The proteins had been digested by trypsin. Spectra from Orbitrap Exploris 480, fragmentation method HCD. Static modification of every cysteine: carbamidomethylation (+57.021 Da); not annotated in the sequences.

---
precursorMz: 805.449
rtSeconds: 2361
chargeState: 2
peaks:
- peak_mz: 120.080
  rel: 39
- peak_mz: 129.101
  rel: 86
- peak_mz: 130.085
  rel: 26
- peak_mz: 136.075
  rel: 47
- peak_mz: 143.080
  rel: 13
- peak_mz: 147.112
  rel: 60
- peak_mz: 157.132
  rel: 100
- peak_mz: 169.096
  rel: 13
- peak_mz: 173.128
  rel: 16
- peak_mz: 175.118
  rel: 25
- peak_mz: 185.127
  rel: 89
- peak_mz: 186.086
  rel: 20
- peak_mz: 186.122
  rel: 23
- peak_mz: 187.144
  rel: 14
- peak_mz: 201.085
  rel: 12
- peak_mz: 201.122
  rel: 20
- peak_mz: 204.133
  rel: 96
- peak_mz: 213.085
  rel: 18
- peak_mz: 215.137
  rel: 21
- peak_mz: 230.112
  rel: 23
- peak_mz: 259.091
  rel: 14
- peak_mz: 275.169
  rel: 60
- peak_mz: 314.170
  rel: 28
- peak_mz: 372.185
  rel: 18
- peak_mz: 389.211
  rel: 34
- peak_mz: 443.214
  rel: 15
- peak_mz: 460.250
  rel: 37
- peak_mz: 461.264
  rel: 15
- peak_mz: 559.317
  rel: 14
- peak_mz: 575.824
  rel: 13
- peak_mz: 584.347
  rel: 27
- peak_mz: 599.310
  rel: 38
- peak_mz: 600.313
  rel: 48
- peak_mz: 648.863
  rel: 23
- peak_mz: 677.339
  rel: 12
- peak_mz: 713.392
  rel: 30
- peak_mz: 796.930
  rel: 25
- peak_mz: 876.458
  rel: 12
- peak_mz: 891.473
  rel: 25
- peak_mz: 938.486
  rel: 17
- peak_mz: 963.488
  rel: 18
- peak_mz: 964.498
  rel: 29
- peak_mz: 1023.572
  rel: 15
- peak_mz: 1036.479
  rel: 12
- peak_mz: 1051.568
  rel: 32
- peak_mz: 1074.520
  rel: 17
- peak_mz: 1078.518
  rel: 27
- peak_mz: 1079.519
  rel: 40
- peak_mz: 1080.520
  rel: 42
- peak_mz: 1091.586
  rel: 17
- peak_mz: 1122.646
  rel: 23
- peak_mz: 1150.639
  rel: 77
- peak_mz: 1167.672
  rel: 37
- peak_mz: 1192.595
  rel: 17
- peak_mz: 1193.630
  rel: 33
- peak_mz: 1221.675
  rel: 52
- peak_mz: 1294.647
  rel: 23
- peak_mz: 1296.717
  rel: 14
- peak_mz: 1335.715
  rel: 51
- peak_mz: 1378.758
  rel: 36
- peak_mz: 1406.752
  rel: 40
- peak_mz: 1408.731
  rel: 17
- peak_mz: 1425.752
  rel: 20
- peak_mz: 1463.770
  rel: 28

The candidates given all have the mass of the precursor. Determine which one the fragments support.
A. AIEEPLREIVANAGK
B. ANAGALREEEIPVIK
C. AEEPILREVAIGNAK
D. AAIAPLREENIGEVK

Option A: AIEEPLREIVANAGK. Looking at matched b and y ions, we get 23 for A, 3 for B, 6 for C and 3 for D.

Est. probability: 99%
Peak annotations: y1-H2O = 129.101; y1-NH3 = 130.085; y1 = 147.112; a2 = 157.132; b2 = 185.127; AN internal = 186.086; y2-H2O = 186.122; y2 = 204.133; EE internal = 259.091; y3 = 275.169; b3 = 314.170; y4-NH3 = 372.185; y4 = 389.211; b4 = 443.214; y5 = 460.250; y6 = 559.317; b10^2+ = 575.824; y11^2+ = 584.347; y12^2+ = 648.863; y13^2+ = 713.392; p-NH3^2+ = 796.930; b8 = 938.486; a9 = 1023.572; b9 = 1051.568; a10 = 1122.646; b10 = 1150.639; y11 = 1167.672; b11 = 1221.675; y12 = 1296.717; b12 = 1335.715; a13 = 1378.758; b13 = 1406.752; y13-NH3 = 1408.731; y13 = 1425.752; b14 = 1463.770